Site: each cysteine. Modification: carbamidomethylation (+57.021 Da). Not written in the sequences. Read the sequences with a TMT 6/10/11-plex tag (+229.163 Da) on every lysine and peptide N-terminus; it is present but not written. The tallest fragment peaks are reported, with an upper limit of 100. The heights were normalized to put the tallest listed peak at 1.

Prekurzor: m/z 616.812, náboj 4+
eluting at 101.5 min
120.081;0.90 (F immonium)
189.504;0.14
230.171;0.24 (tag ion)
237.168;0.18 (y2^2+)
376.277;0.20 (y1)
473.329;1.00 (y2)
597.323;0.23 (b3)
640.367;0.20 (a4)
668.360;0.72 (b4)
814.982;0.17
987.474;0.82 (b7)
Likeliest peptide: YFGAFGDLSCASAIMGNPK
Certainty: 0.90
Mods: only the fixed ones
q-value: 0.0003
Taxon: Danio rerio
Residues whose order the peaks leave open: Y1-G3, F5-D7, L8-N17

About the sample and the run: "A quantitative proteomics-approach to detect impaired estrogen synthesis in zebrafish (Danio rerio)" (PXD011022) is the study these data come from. The sample under study is from Danio rerio. Sample details: material: liver; time: 21 days exposure. Enzyme used for proteolysis: trypsin. Data acquired on Q Exactive.